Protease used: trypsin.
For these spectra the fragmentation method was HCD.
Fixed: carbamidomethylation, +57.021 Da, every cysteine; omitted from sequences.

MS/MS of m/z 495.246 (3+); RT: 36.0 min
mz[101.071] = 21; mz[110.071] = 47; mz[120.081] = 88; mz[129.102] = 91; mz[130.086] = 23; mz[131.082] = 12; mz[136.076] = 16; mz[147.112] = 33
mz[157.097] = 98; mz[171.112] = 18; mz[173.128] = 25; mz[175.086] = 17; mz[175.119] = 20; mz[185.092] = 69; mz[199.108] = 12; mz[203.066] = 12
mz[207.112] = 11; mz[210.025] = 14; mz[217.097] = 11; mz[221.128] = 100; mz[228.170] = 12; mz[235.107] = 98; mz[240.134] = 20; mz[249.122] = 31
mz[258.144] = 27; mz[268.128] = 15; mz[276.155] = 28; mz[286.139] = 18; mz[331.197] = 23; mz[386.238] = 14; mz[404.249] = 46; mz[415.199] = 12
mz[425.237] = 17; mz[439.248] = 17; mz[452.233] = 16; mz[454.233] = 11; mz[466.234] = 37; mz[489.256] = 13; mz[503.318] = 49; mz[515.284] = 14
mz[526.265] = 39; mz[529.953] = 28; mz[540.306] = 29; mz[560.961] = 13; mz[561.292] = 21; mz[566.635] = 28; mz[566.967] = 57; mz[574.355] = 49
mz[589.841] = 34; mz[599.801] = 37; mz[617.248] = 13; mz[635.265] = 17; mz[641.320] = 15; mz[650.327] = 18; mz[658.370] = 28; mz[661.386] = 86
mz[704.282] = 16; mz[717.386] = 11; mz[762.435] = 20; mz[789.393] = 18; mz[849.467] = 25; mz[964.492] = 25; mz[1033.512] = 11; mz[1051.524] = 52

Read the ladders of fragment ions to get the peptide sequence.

Precursor m/z 495.246, charge 3+, neutral mass 1482.716 Da.

y ladder as read from the C-terminus, with water plus a proton (19.018) as the base:
y1 147.112: +128.094 = K
y2 276.155: +129.043 = E
y3 404.249: +128.094 = K
y4 503.318: +99.069 = V
y5 574.355: +71.037 = A
y6 661.386: +87.031 = S
y7 762.435: +101.049 = T
y8 849.467: +87.032 = S
y9 964.492: +115.025 = D
y10 1051.524: +87.032 = S
Taking the last y ion from MH+ leaves 432.20 = residues not identified by this step

The b series is read from the N-terminus and starts from a proton (1.007):
b2 185.092: +184.085 = tentatively P + S, order unknown
b3 286.139: +101.047 = T
b 635.265: +349.126 = tentatively W + Y, order unknown

Across the two ladders, b 286.139 to the complement of y 1051.524: 147.07 = F

That gives <gap 184.085>TFSDSTSAVKEK; these steps do not settle the rest.

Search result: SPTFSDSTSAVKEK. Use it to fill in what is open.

Gap 184.085 -> SP (184.085)
Calculated mass 1482.720 Da; observed 1482.716 Da.

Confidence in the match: very high, 99%
Peak assignments:
147.112,y1
276.155,y2
404.249,y3
503.318,y4
574.355,y5
661.386,y6
331.197,y6 2+
762.435,y7
849.467,y8
425.237,y8 2+
964.492,y9
1051.524,y10
526.265,y10 2+
599.801,y11 2+
650.327,y12 2+
466.234,y13 3+
185.092,b2
286.139,b3
635.265,b6
129.102,y1-H2O
130.086,y1-NH3
386.238,y3-H2O
1033.512,y10-H2O
641.320,y12-H2O 2+
268.128,b3-H2O
415.199,b4-H2O
704.282,b7-H2O
157.097,a2
258.144,a3
171.112,internal AV
199.108,internal PT
203.066,internal SD
207.112,internal FS-CO
217.097,internal FS-H2O
221.128,internal TF-CO
228.170,internal VK
235.107,internal FS
249.122,internal TF
120.081,F immonium